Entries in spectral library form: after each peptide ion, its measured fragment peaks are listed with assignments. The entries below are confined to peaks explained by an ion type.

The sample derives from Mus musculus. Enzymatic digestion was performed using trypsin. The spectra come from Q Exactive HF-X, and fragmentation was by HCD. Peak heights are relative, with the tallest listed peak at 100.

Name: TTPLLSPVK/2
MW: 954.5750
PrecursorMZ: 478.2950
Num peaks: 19
70.07 55 immonium P
72.08 34 immonium V
74.06 12 a1
84.08 25 immonium K-NH3
86.10 100 immonium L/I
129.10 40 y1-H2O
130.09 39 y1-NH3
147.11 27 y1
175.11 25 a2
183.15 39 internal PL-CO
201.12 7 internal LS
203.10 17 b2
211.14 20 internal PL
343.23 14 y3
377.25 35 y7²⁺
430.27 8 y4
543.35 14 y5
656.43 8 y6
753.49 20 y7
Confidence in the match: 0.99

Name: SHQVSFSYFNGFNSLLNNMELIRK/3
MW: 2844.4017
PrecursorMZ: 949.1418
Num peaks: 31
197.10 9 a2
225.10 100 b2
303.21 17 y2
342.18 8 internal LNN
353.16 57 b3
416.30 7 y3
452.22 25 b4
529.38 14 y4
539.26 10 b5
658.43 9 y5
668.31 10 b6-H2O
714.40 11 y12-NH3²⁺
755.35 11 b7-H2O
789.47 12 y6
903.51 25 y7
1017.55 50 y8
1130.64 49 y9
1179.54 76 b10-H2O
1243.73 15 y10
1254.56 11 b11
1302.65 13 y22-NH3²⁺
1330.75 25 y11
1401.63 5 b12
1427.77 9 y12-NH3
1444.79 24 y12
1585.68 4 b14-NH3
1591.85 6 y13
1648.88 11 y14
1745.88 4 y15-NH3
1762.94 10 y15
1910.00 6 y16
Confidence in the match: 0.99